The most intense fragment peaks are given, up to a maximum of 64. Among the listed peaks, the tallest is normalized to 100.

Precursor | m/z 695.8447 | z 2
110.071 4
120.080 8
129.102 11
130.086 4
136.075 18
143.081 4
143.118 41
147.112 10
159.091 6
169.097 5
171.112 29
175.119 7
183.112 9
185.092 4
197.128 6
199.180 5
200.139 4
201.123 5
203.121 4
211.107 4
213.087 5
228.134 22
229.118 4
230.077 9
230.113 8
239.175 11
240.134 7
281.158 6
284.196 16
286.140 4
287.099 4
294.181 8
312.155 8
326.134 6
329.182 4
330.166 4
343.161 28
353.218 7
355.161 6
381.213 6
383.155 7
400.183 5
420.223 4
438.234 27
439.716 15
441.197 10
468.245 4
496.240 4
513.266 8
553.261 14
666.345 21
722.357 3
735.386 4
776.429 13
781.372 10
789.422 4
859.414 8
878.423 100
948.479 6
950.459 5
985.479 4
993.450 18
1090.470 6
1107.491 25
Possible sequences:
  GLINDPDLN[Deamidated]GSFK | 99%
Modifications: deamidation on N9
Formula: C61H95N15O22
Monoisotopic mass: 1389.6776 Da
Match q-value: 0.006
Neutral mass: 1389.675 Da
Peak identities:
F immonium: 120.080
y1-H2O: 129.102
y1-NH3: 130.086
a2: 143.118
y1: 147.112
b2: 171.112
internal DP-CO: 185.092
internal IN-CO: 200.139
internal DL-CO: 201.123
internal DP: 213.087
internal IN: 228.134
internal DL: 229.118
internal ND: 230.077
b3: 284.196
internal LN[Deamidated]G: 286.140
y2: 294.181
internal IND: 343.161
y3: 381.213
y4-H2O: 420.223
y4: 438.234
y8++: 439.716
internal DPDL: 441.197
b5-NH3: 496.240
b5: 513.266
y5: 553.261
y6: 666.345
y7: 781.372
y8: 878.423
y9: 993.450
y10-NH3: 1090.470
y10: 1107.491

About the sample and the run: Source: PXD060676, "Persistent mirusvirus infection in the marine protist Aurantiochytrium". Recorded for this sample: organism: Aurantiochytrium limacinum; strain: ATCC MYA-1381. The proteins had been digested by trypsin. Note that the data were acquired on Orbitrap Fusion Lumos with HCD fragmentation.